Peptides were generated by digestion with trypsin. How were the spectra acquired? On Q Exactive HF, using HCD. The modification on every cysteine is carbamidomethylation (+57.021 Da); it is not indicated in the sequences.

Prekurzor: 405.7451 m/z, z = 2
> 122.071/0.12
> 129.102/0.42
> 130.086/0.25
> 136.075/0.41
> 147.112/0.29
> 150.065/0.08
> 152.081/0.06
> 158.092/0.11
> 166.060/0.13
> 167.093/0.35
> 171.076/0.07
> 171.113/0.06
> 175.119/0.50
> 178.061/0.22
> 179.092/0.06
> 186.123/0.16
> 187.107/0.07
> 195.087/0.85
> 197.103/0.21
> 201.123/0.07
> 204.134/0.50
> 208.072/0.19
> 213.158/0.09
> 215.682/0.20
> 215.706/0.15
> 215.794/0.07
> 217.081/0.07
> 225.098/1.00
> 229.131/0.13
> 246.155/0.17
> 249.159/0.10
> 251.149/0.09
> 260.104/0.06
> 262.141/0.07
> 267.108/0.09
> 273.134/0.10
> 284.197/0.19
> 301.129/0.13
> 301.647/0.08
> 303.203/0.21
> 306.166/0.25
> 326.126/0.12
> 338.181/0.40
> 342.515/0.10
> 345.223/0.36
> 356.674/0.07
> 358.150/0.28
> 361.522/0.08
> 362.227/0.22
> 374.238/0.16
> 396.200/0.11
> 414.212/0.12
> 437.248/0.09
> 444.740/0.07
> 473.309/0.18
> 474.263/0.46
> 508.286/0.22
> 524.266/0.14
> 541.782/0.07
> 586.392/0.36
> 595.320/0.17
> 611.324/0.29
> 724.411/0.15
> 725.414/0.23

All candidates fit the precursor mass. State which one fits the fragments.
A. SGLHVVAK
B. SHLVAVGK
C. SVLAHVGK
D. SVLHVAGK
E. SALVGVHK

SHLVAVGK (B). In terms of matched b and y ions, the counts are 2 for A, 11 for B, 6 for C, 6 for D and 2 for E.

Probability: 99%
Annotated peaks:
y1-H2O 129.10
y1-NH3 130.09
y1 147.11
y2-H2O 186.12
y2-NH3 187.11
a2 197.10
y2 204.13
b2 225.10
int. LVA 284.20
y3 303.20
b3 338.18
y7++ 362.23
y4 374.24
b4 437.25
y5 473.31
b5 508.29
y6 586.39